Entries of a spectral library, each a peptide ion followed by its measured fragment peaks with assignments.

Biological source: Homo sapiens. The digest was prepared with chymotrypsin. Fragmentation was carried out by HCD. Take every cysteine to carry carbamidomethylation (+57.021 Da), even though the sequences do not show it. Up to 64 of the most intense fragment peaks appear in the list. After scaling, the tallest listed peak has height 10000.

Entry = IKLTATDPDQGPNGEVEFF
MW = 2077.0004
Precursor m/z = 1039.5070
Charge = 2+
pico m/z 166.087, int. 3789 = y1
pico m/z 178.317, int. 2413
pico m/z 229.119, int. 2230 = int EV
pico m/z 231.113, int. 811
pico m/z 242.187, int. 1700 = b2
pico m/z 249.124, int. 1715 = int EF-CO
pico m/z 270.182, int. 813
pico m/z 277.119, int. 1936 = int EF
pico m/z 313.155, int. 6821 = y2
pico m/z 341.146, int. 942 = int PDQ
pico m/z 355.271, int. 977 = b3
pico m/z 371.230, int. 1431
pico m/z 376.187, int. 918 = int VEF
pico m/z 398.168, int. 1364 = int PDQG
pico m/z 399.152, int. 1099
pico m/z 407.194, int. 859
pico m/z 424.188, int. 941 = y3-H2O
pico m/z 455.190, int. 882
pico m/z 502.252, int. 909
pico m/z 515.320, int. 927
pico m/z 527.357, int. 1448 = b5
pico m/z 554.258, int. 884
pico m/z 610.394, int. 1100 = b6-H2O
pico m/z 612.257, int. 1588
pico m/z 628.404, int. 2274 = b6
pico m/z 630.347, int. 1069
pico m/z 683.301, int. 1208
pico m/z 725.421, int. 1521 = b7-H2O
pico m/z 727.436, int. 1344
pico m/z 743.431, int. 10000 = b7
pico m/z 760.374, int. 1345 = b15-H2O(2+)
pico m/z 760.871, int. 2041 = b15-NH3(2+)
pico m/z 769.380, int. 3855 = b15(2+)
pico m/z 778.303, int. 956
pico m/z 795.329, int. 2275
pico m/z 810.407, int. 1255 = b16-NH3(2+)
pico m/z 818.914, int. 2230 = b16(2+)
pico m/z 874.430, int. 1313 = b17-H2O(2+)
pico m/z 883.435, int. 2462 = b17(2+)
pico m/z 894.397, int. 1826
pico m/z 938.427, int. 1313 = y8
pico m/z 955.511, int. 3362 = b9
pico m/z 956.970, int. 873 = b18(2+)
pico m/z 962.506, int. 1282
pico m/z 995.448, int. 2607 = y9
pico m/z 1006.418, int. 863
pico m/z 1023.439, int. 2478
pico m/z 1025.599, int. 846
pico m/z 1065.559, int. 845 = b10-H2O
pico m/z 1083.570, int. 4487 = b10
pico m/z 1096.629, int. 933
pico m/z 1138.465, int. 807
pico m/z 1140.591, int. 2866 = b11
pico m/z 1153.657, int. 885
pico m/z 1170.507, int. 936
pico m/z 1335.587, int. 3330 = y12
pico m/z 1339.722, int. 867
pico m/z 1351.686, int. 1775 = b13
pico m/z 1408.707, int. 901 = b14
pico m/z 1426.751, int. 925
pico m/z 1520.727, int. 998 = b15-NH3
pico m/z 1537.751, int. 3013 = b15
pico m/z 1636.818, int. 2334 = b16
pico m/z 1765.861, int. 2032 = b17
Est. probability: 99%

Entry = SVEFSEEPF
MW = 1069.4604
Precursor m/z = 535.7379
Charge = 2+
pico m/z 102.055, int. 327 = immonium E
pico m/z 120.081, int. 692 = immonium F
pico m/z 132.102, int. 424
pico m/z 143.118, int. 112
pico m/z 159.113, int. 3301 = a2
pico m/z 166.087, int. 1082 = y1
pico m/z 171.113, int. 128
pico m/z 181.098, int. 110
pico m/z 187.108, int. 1848 = b2
pico m/z 199.072, int. 342 = int SE-H2O
pico m/z 209.093, int. 251
pico m/z 217.083, int. 537 = int SE
pico m/z 217.134, int. 143
pico m/z 229.119, int. 186 = int VE
pico m/z 231.113, int. 145
pico m/z 235.108, int. 190 = int FS
pico m/z 241.083, int. 152 = int EE-H2O
pico m/z 245.187, int. 118
pico m/z 249.124, int. 213 = int EF-CO
pico m/z 251.069, int. 117
pico m/z 259.093, int. 403 = int EE
pico m/z 259.109, int. 138 = int EF-H2O
pico m/z 263.140, int. 10000 = y2
pico m/z 277.119, int. 299 = int EF
pico m/z 298.141, int. 333 = b3-H2O
pico m/z 316.151, int. 1378 = b3
pico m/z 328.115, int. 451 = int SEE-H2O
pico m/z 328.130, int. 154
pico m/z 346.126, int. 930 = int SEE
pico m/z 346.141, int. 647 = int EFS-H2O
pico m/z 364.151, int. 341 = int EFS
pico m/z 367.162, int. 112
pico m/z 374.172, int. 243 = y3-H2O
pico m/z 385.173, int. 190
pico m/z 392.183, int. 148 = y3
pico m/z 400.172, int. 116
pico m/z 418.199, int. 109
pico m/z 427.184, int. 157
pico m/z 435.225, int. 165 = a4
pico m/z 445.210, int. 180 = b4-H2O
pico m/z 457.173, int. 342
pico m/z 463.220, int. 420 = b4
pico m/z 465.199, int. 117
pico m/z 475.184, int. 479
pico m/z 493.194, int. 659 = int EFSE
pico m/z 496.205, int. 207
pico m/z 514.217, int. 346
pico m/z 532.241, int. 200 = b5-H2O
pico m/z 547.241, int. 110
pico m/z 550.252, int. 171 = b5
pico m/z 586.216, int. 198
pico m/z 594.242, int. 114
pico m/z 604.227, int. 264
pico m/z 622.237, int. 370
pico m/z 643.270, int. 249
pico m/z 661.283, int. 396 = b6-H2O
pico m/z 679.295, int. 200 = b6
pico m/z 691.259, int. 127
pico m/z 772.316, int. 117
pico m/z 790.327, int. 307 = b7-H2O
pico m/z 808.338, int. 250 = b7
pico m/z 808.422, int. 158
pico m/z 826.432, int. 560
pico m/z 939.516, int. 166
Est. probability: 99%

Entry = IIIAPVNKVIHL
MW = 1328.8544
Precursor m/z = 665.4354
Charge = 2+
pico m/z 120.081, int. 1030
pico m/z 129.103, int. 848
pico m/z 132.102, int. 2729 = y1
pico m/z 136.076, int. 778
pico m/z 166.087, int. 629
pico m/z 173.129, int. 1261
pico m/z 182.082, int. 686
pico m/z 185.129, int. 706 = int IA
pico m/z 197.129, int. 707 = int PV
pico m/z 199.181, int. 7075 = a2
pico m/z 201.124, int. 1769
pico m/z 215.140, int. 2389
pico m/z 217.134, int. 665
pico m/z 219.135, int. 4290
pico m/z 223.156, int. 587
pico m/z 227.176, int. 9829 = b2
pico m/z 228.135, int. 748
pico m/z 229.119, int. 620
pico m/z 229.155, int. 832
pico m/z 234.124, int. 658
pico m/z 243.135, int. 2269
pico m/z 251.151, int. 2964 = y2-H2O
pico m/z 269.162, int. 2817 = y2
pico m/z 298.213, int. 1429 = int IIA
pico m/z 312.156, int. 614
pico m/z 340.261, int. 4775 = b3
pico m/z 394.744, int. 889
pico m/z 411.182, int. 586
pico m/z 411.298, int. 1288 = b4
pico m/z 439.268, int. 1182 = int PVNK
pico m/z 460.291, int. 5815 = y8(2+)
pico m/z 495.810, int. 3064 = y9(2+)
pico m/z 538.337, int. 1323 = int PVNKV
pico m/z 552.352, int. 2261 = y10(2+)
pico m/z 608.894, int. 1227 = y11(2+)
pico m/z 651.421, int. 2354 = int PVNKVI
pico m/z 714.092, int. 743
pico m/z 714.340, int. 666
pico m/z 722.458, int. 1768
pico m/z 723.321, int. 1113
pico m/z 765.361, int. 1214
pico m/z 788.480, int. 1730
pico m/z 822.353, int. 593
pico m/z 822.852, int. 804
pico m/z 831.358, int. 2991
pico m/z 835.542, int. 985
pico m/z 847.075, int. 599
pico m/z 847.409, int. 781
pico m/z 859.517, int. 584
pico m/z 880.758, int. 630
pico m/z 881.093, int. 1119
pico m/z 881.427, int. 903
pico m/z 901.565, int. 639
pico m/z 919.101, int. 663
pico m/z 919.435, int. 999
pico m/z 919.575, int. 10000 = y8
pico m/z 919.769, int. 655
pico m/z 948.626, int. 1040 = b9
pico m/z 951.786, int. 728
pico m/z 972.602, int. 1075
pico m/z 990.612, int. 4541 = y9
pico m/z 1061.711, int. 1708 = b10
pico m/z 1085.593, int. 721
pico m/z 1103.696, int. 4646 = y10
Est. probability: 99%